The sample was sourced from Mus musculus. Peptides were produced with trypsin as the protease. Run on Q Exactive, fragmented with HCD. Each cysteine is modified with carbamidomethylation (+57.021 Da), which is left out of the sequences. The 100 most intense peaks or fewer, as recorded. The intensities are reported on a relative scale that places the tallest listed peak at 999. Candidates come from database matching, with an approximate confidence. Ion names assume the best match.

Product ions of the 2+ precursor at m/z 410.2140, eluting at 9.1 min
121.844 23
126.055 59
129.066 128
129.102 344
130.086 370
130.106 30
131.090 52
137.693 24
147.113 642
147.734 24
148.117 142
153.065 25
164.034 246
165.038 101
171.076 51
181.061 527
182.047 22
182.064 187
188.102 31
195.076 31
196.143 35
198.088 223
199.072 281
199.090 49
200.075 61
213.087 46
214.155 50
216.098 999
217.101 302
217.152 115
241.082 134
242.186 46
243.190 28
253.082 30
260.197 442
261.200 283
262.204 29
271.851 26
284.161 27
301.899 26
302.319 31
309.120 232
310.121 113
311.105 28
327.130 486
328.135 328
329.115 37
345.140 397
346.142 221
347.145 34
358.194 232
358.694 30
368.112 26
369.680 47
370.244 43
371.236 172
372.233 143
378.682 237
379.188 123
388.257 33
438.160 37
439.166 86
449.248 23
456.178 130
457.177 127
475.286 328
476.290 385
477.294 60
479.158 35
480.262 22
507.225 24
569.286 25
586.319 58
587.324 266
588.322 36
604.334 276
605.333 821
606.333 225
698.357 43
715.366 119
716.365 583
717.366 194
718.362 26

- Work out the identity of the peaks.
  147.113 = y1 +K | 260.197 = y2 +I | 388.257 = y3 +Q | 475.286 = y4 +S | 604.334 = y5 +E | 216.098 = b2 +SQ | 345.140 = b3 +E | 129.102 = y1-H2O | 130.086 = y1-NH3 | 242.186 = y2-H2O | 370.244 = y3-H2O | 586.319 = y5-H2O | 715.366 = y6-NH3 | 198.088 = b2-H2O | 199.072 = b2-NH3 | 327.130 = b3-H2O | 188.102 = a2 | 130.106 = y1-H2O iso1 | 131.090 = y1-NH3 iso1 | 148.117 = y1 iso1 | 199.090 = b2-H2O iso1 | 200.075 = b2-NH3 iso1 | 217.101 = b2 iso1

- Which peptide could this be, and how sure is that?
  {"SQESQIK": "very high"}

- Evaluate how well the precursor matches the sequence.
  By calculation the m/z is 410.2140, which means an error of +0.1 ppm.

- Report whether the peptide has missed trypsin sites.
  Missed cleavages: none.

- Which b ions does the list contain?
  b2 and b3.